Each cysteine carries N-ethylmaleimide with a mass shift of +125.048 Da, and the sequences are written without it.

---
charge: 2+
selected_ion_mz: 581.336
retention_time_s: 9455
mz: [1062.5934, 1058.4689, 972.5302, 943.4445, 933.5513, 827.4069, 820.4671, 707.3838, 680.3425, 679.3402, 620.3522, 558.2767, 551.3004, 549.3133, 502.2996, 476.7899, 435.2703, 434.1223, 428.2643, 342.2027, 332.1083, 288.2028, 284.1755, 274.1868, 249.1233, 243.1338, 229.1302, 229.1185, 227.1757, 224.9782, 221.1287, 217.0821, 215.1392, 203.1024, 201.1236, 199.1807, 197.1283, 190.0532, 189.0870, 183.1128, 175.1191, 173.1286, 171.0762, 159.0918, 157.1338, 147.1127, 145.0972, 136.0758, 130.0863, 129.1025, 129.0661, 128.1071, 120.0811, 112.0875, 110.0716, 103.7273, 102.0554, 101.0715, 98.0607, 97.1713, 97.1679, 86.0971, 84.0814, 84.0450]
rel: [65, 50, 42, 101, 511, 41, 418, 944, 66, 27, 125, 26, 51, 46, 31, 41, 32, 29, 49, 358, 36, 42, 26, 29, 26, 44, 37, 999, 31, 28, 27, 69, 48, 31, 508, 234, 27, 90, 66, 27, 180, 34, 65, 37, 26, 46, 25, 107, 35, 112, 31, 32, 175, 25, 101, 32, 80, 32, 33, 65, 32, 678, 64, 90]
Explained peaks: {"229.1185": "b2+", "707.3838": "y6+", "86.0971": "L/I immonium", "933.5513": "y8+", "201.1236": "a2+", "820.4671": "y7+", "342.2027": "b3+", "199.1807": "internal-LI-CO", "175.1191": "y1+", "120.0811": "F immonium", "620.3522": "y5+", "84.0450": "E-H2O immonium", "102.0554": "E immonium", "1062.5934": "y9+", "215.1392": "internal-EL-CO", "549.3133": "y4+", "243.1338": "internal-EL", "288.2028": "y2+", "435.2703": "y3+", "227.1757": "internal-LI", "112.0875": "R-NH3 immonium"}
ID: VELISANFIR
ID confidence: 99%
Modified residues: none | Monoisotopic mass: 1160.6554 Da | Explained intensity: 74% | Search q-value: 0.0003

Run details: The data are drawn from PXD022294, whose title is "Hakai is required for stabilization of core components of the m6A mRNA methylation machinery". Taxon: Drosophila melanogaster. Sample details: strain: S2R+; material: cells; genotype: control knockdown (lacZ dsRNA). The proteins underwent trypsin digestion. Acquisition details: instrument Q Exactive Plus, fragmentation HCD.